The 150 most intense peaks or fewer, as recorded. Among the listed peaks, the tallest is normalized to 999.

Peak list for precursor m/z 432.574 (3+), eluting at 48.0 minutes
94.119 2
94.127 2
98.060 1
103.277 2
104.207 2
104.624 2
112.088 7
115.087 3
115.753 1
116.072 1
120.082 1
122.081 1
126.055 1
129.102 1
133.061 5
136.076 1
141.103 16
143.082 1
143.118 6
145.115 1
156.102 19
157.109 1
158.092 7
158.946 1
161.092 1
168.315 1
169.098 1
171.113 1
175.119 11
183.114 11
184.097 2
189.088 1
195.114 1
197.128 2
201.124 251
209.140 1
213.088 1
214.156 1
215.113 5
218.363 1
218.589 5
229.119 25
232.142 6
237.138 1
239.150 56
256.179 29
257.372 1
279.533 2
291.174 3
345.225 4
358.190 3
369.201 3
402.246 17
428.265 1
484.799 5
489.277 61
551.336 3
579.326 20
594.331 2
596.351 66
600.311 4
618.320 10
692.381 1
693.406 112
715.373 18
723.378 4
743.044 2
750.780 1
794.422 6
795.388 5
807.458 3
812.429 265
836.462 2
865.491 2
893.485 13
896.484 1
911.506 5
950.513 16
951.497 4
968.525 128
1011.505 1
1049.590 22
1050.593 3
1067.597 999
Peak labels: {"1067.597": "y10", "812.429": "y8", "201.124": "a2", "968.525": "y9", "489.277": "y5", "256.179": "internal VR", "229.119": "b2", "1049.590": "y10-H2O", "715.373": "y7", "402.246": "y4", "950.513": "y9-H2O", "175.119": "y1", "618.320": "y6", "158.092": "y1-NH3", "112.088": "Imm-R-NH3", "794.422": "y8-H2O", "143.118": "internal GL-CO", "232.142": "y2", "215.113": "y2-NH3", "600.311": "y6-H2O", "345.225": "y3", "951.497": "b9", "358.190": "y7^2+", "291.174": "b5^2+", "1050.593": "y10-H2O isotope", "157.109": "y1-H2O", "171.113": "internal GL", "195.114": "internal PP"}
Best match: DIVRPPESGLGR
Chance of being right: 99%
PTMs: none; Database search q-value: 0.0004; From protein: Epidermal growth factor receptor kinase substrate 8 (EPS8, Q12929); Protein positions: 586-597; Protein's organism: Homo sapiens; Residues the ladder does not order: D1-I2

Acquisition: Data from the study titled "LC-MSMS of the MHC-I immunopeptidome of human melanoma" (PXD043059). The origin of the sample is Homo sapiens. The sample: extract: MHC class I immunoprecipitated peptides. Keep in mind that nobody digested this sample with a protease before measuring it. What were the spectra measured on? orbitrap.